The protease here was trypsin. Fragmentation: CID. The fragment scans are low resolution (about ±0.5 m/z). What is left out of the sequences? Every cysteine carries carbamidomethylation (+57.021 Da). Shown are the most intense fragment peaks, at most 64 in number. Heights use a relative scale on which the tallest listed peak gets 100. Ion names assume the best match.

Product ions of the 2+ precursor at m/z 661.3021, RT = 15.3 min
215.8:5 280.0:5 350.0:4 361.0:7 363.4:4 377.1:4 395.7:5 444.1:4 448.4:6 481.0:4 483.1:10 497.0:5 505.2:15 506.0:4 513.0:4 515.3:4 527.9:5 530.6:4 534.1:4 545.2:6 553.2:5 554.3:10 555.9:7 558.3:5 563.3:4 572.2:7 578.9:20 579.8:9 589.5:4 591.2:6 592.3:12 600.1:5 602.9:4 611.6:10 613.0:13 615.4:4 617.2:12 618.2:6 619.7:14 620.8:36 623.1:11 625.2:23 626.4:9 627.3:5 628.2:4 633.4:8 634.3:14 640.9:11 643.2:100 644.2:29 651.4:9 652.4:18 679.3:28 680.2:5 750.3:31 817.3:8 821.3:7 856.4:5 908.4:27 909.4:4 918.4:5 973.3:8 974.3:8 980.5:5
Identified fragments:
  505.2 y5
  592.3 y6 +S
  679.3 y7 +S
  750.3 y8 +A
  821.3 y9 +A
  908.4 y10 +S
  572.2 b7
  643.2 b8 +A
  817.3 b10 +SS
  483.1 b6-H2O
  554.3 b7-H2O
  625.2 b8-H2O
  856.4 b11-H2O
  652.4 prec-H2O^2
  506.0 y5+i
  644.2 b8+i
  680.2 y7+i
  909.4 y10+i
Likeliest peptide: EAAAASAASSGSGER
Est. probability: 99%
Error: -0.7 ppm | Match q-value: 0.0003 | Residues whose order the peaks leave open: E1-A5, G11-R15